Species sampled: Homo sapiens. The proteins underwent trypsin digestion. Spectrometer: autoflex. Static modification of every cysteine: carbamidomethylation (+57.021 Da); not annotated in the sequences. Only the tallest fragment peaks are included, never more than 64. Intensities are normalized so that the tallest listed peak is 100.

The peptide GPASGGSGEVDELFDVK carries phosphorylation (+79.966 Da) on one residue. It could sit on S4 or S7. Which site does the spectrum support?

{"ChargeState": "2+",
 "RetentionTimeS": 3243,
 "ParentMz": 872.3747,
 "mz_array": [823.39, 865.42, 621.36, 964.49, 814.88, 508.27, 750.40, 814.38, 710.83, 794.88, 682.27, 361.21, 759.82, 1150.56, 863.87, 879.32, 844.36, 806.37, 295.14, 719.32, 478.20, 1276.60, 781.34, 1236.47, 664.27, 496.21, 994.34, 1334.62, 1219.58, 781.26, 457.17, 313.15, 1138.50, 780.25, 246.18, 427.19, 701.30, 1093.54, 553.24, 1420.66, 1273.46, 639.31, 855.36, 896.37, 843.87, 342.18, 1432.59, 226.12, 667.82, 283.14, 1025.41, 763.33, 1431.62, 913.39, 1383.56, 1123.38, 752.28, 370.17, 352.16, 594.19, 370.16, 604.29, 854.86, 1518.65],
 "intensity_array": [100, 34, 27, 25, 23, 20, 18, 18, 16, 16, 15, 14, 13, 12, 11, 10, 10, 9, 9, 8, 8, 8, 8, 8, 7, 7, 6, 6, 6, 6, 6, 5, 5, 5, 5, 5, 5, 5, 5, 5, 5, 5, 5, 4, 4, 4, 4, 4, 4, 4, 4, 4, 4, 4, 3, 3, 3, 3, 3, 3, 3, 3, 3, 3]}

The site is S7, that is, GPASGGS[Phospho]GEVDELFDVK. The modification must be on S7, not on S4, to fit b4 at 313.15, b6 at 427.19 and y13 at 1431.62.

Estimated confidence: 0.99
Peak assignments:
* 226.12 = b3
* 246.18 = y2
* 295.14 = b4-H2O
* 313.15 = b4
* 342.18 = a5
* 352.16 = b5-H2O
* 361.21 = y3
* 370.17 = b5
* 427.19 = b6
* 496.21 = b7-H3PO4
* 508.27 = y4
* 553.24 = b8-H3PO4
* 594.19 = b7
* 621.36 = y5
* 682.27 = b9-H3PO4
* 710.83 = y14-H3PO4²⁺
* 750.40 = y6
* 759.82 = y14²⁺
* 780.25 = b9
* 781.34 = b10-H3PO4
* 794.88 = y16-H3PO4²⁺
* 823.39 = prec-H3PO4²⁺
* 843.87 = y16²⁺
* 863.87 = prec-NH3²⁺
* 865.42 = y7
* 879.32 = b10
* 896.37 = b11-H3PO4
* 964.49 = y8
* 994.34 = b11
* 1025.41 = b12-H3PO4
* 1093.54 = y9
* 1123.38 = b12
* 1138.50 = b13-H3PO4
* 1150.56 = y10
* 1219.58 = y11-H3PO4
* 1236.47 = b13
* 1276.60 = y12-H3PO4
* 1383.56 = b14
* 1420.66 = y14-H3PO4
* 1431.62 = y13
* 1518.65 = y14